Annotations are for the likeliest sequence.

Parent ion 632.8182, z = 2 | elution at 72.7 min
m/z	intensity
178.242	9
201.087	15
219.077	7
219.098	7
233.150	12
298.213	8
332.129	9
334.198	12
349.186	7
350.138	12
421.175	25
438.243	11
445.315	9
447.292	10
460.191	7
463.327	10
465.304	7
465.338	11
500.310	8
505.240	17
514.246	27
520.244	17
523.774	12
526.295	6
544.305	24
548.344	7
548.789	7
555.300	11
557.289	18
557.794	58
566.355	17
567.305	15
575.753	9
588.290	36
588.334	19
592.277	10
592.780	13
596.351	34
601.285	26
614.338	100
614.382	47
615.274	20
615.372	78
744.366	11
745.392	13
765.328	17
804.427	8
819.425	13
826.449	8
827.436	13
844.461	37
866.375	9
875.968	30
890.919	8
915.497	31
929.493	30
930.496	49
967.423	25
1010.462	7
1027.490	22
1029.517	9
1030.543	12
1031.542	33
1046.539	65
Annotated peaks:
219.098: y2
350.138: y3
421.175: y4
520.244: y5
765.328: y7
866.375: y8
967.423: y9
298.213: b3
500.310: b5
745.392: b7
844.461: b8
915.497: b9
1046.539: b10
201.087: y2-H2O
332.129: y3-H2O
826.449: b8-H2O
827.436: b8-NH3
1029.517: b10-NH3
Leading candidate: ALITTNMVAMEA (0.99)
PTMs: none; Formula: C53H93N13O18S2; Theoretical neutral mass: 1263.6203 Da; Explained intensity: 26%; Cleavages seen: 7 of 11; Protein match: Transcription factor Sp1 (SP1, P08047); Protein's organism: Homo sapiens; Precursor neutral mass: 1263.622 Da

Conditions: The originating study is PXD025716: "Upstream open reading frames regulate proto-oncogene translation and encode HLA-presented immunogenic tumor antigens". Sampled organism(s): Homo sapiens. Sample conditions: material: CD34-enriched hematopoietic progenitor cells from mobilized blood; clinical group: benign (no hematological malignancy); extract: HLA class I peptides (W6/32 immunoaffinity); method: nano-LC-MS/MS, Orbitrap Fusion Lumos, CID, positive. The peptides were not produced by a protease digestion step. These are CID spectra.